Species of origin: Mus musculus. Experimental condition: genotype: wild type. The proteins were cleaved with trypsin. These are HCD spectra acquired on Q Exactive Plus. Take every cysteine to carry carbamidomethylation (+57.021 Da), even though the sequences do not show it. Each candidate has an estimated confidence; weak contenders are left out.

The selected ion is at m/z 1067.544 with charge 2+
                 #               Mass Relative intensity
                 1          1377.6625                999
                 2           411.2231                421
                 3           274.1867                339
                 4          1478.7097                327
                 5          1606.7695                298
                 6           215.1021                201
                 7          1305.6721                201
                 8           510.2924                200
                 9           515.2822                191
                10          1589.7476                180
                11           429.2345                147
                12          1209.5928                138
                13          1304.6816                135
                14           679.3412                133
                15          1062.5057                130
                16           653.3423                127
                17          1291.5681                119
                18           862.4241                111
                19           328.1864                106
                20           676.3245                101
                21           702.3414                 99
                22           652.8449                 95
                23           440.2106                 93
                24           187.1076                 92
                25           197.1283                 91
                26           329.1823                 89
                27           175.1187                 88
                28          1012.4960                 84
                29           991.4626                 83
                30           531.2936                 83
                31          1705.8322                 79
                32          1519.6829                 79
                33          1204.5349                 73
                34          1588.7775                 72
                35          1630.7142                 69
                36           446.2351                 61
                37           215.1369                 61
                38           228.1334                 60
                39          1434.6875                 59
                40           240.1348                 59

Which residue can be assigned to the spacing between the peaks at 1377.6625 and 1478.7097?
Taking the difference yields 101.0472, in agreement with threonine (T), residue mass 101.0477.

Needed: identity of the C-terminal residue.
R (arginine).

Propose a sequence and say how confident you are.
DVITVQTPAFAESVTEGDVR
Estimated confidence: 99%

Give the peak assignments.
y13 at 1377.6625 | b4-18 at 411.2231 | y2 at 274.1867 | y14 at 1478.7097 | y15 at 1606.7695 | b2 at 215.1021 | b5-18 at 510.2924 | y15-17 at 1589.7476 | b4 at 429.2345 | y10 at 1062.5057 | y8 at 862.4241 | b3 at 328.1864 | y6 at 676.3245 | a2 at 187.1076 | internal IT-18 at 197.1283 | internal TVQ at 329.1823 | y1 at 175.1187 | y9 at 991.4626 | y16 at 1705.8322 | y4 at 446.2351 | internal IT at 215.1369 | internal VQ at 228.1334

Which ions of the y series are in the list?
y1, y2, y4, y6, y8, y9, y10, y13, y14, y15 and y16.